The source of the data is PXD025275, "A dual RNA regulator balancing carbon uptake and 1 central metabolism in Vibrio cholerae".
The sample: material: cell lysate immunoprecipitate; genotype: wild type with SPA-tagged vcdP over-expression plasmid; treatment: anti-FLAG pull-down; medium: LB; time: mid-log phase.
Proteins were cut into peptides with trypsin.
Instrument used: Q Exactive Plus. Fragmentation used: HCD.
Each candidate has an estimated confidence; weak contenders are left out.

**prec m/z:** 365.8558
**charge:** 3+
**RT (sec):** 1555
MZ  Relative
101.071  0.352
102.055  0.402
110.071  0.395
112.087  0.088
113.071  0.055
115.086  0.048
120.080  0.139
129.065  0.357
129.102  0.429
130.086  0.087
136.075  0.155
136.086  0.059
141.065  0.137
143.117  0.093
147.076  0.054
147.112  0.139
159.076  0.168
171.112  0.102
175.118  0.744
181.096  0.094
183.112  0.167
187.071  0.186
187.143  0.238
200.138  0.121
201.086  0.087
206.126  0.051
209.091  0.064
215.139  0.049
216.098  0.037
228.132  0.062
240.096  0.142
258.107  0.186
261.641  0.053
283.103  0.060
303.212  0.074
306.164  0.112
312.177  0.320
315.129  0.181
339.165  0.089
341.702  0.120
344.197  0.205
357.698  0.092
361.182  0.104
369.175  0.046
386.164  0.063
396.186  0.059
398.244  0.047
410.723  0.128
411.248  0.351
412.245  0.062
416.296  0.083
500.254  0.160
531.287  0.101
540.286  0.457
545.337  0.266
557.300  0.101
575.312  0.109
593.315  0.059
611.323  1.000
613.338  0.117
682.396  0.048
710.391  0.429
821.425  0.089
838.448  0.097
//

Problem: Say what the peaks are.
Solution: y1+ at 175.12; y2+ at 312.18; y3+ at 411.25; y3++ at 206.13; y4+ at 540.29; y5+ at 611.32; y5++ at 306.16; y6+ at 710.39; y7+ at 838.45; b2+ at 129.07; b3+ at 258.11; b4+ at 386.16; y4-H2O++ at 261.64; y5-H2O+ at 593.32; y7-NH3+ at 821.43; y7-H2O++ at 410.72; b3-H2O+ at 240.10; a2+ at 101.07; internal VA-CO at 143.12; internal GE-CO at 159.08; internal VA at 171.11; internal GE at 187.07; internal QV-CO at 200.14; internal AE at 201.09; internal QV at 228.13; internal GEQ at 315.13; imm E at 102.06; imm H at 110.07; imm R-NH3 at 112.09

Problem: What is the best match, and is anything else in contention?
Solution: AGEQVAEVHR
How sure: 99%
Next best: n/a

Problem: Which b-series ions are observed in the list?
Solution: b2, b3 and b4.

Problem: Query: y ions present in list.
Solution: y1, y2, y3, y4, y5, y6 and y7.